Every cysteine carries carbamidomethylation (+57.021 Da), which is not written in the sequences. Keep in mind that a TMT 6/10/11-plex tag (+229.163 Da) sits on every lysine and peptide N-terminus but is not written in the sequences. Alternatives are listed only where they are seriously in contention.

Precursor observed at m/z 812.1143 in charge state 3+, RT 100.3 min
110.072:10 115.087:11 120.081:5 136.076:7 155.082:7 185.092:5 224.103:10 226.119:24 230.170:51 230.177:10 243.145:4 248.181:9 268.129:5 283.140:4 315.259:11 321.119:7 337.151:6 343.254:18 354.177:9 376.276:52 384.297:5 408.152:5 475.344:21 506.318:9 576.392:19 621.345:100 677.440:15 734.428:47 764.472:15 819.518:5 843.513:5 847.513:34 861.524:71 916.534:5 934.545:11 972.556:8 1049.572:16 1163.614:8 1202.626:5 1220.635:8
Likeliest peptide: IYDILSDNGPQQPSTTVK - 99%
Elemental formula: C102[13C]8H178N24[15N]2O35
Theoretical neutral mass: 2433.3157 Da
Intensity explained: 87%
Cleavages seen: 15 of 17
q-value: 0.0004
From protein: Erbin (ERBIN, Q96RT1)
Location: 883-900
Observed mass: 2433.321 Da
Fragment matches:
| m/z | ion |
|---|---|
| 136.076 | Imm-Y |
| 155.082 | internal-GP |
| 185.092 | internal-PS |
| 226.119 | internal-PQ |
| 230.170 | tag ion |
| 283.140 | internal-GPQ |
| 315.259 | a1 |
| 343.254 | b1 |
| 354.177 | internal-PQQ |
| 376.276 | y1 |
| 475.344 | y2 |
| 506.318 | b2 |
| 576.392 | y3 |
| 621.345 | b3 |
| 677.440 | y4 |
| 734.428 | b4 |
| 764.472 | y5 |
| 819.518 | a5 |
| 843.513 | y6-H2O |
| 847.513 | b5 |
| 861.524 | y6 |
| 916.534 | b6-H2O |
| 934.545 | b6 |
| 972.556 | y7-NH3 |
| 1049.572 | b7 |
| 1163.614 | b8 |
| 1202.626 | b9-H2O |
| 1220.635 | b9 |

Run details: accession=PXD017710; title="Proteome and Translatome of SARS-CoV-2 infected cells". Source species: Homo sapiens. Sample details: run type: fraction series; material: cells; fraction: 5. The proteins underwent trypsin digestion. How were the spectra acquired? On Q Exactive HF, using HCD.